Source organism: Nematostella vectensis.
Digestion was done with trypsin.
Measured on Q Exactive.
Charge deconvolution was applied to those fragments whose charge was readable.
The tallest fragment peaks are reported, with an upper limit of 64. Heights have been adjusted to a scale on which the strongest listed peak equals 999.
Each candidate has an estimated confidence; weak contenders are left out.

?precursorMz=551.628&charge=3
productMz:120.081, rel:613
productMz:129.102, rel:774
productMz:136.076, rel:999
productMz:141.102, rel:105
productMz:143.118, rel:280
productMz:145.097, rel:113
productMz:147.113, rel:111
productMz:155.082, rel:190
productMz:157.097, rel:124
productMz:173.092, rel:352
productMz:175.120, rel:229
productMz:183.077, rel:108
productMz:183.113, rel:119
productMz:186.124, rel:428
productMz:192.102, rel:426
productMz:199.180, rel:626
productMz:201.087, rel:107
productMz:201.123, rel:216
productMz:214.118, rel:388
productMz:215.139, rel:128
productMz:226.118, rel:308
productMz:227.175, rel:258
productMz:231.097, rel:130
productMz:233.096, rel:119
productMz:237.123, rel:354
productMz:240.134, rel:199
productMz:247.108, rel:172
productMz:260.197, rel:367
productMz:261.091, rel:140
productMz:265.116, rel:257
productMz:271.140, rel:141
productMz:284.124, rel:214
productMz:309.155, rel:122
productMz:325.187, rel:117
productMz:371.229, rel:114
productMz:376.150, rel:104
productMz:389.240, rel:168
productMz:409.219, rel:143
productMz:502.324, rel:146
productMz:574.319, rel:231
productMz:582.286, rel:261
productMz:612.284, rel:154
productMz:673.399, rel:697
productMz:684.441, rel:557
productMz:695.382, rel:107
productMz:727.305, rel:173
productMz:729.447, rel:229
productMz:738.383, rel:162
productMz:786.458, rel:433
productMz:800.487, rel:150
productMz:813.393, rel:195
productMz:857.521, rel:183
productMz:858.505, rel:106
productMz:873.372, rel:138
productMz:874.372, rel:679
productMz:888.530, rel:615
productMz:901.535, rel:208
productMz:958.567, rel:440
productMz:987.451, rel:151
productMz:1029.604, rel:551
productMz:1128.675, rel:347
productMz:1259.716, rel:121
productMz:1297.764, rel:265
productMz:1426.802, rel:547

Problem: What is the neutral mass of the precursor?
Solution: Mass (neutral) 1651.862 Da, computed as (m/z − 1.00728) × 3.

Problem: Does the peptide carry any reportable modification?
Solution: No, nothing to report.

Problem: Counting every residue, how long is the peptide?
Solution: The peptide is 15 residues long.

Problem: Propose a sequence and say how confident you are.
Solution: YTEMVATAIGALKER [99%]

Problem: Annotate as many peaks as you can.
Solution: 175.12 = y(1) | 673.40 = y(6) | 857.52 = y(8) | 958.57 = y(9) | 1029.60 = y(10) | 1128.68 = y(11) | 1259.72 = y(12) | 265.12 = b(2) | 247.11 = b(2)-H2O | 376.15 = b(3)-H2O | 237.12 = a(2) | 371.23 = int(LKE) | 136.08 = imm. Y

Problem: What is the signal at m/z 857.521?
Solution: At m/z 857.521: y(8), corresponding to the last 8 residues (AIGALKER), charge 1+.

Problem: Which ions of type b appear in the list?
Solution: b2.

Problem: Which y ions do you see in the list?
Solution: y1, y6, y8, y9, y10, y11 and y12.